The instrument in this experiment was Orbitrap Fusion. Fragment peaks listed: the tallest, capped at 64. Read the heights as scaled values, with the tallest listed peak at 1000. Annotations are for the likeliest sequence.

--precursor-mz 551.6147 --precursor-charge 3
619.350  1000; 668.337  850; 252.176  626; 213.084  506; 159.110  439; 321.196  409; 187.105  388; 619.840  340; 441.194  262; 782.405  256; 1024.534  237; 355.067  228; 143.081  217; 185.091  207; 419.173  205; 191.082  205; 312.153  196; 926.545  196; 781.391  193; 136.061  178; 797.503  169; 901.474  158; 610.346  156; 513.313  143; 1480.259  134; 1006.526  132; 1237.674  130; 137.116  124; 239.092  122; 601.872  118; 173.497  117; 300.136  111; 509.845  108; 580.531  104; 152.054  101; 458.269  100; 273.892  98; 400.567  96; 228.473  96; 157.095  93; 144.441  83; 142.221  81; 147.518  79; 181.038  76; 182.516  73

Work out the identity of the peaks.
[(252.18, "y2+"), (419.17, "y3+"), (782.41, "y6+"), (1024.53, "y8+"), (668.34, "y11++"), (187.11, "b2+"), (137.12, "y1-H2O+"), (321.20, "y3-H3PO4+"), (926.55, "y8-H3PO4+"), (1006.53, "y8-H2O+"), (513.31, "y9-H3PO4++"), (619.35, "y11-H3PO4++"), (300.14, "b3-H2O+"), (159.11, "a2+"), (185.09, "internal PD-CO"), (213.08, "internal PD"), (312.15, "internal PDV"), (441.19, "internal PDVE")]

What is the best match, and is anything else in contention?
VSMPDVELNLK[Label:13C(6)15N(2)]S[Phospho]PK[Label:13C(6)15N(2)]
Match probability: 99%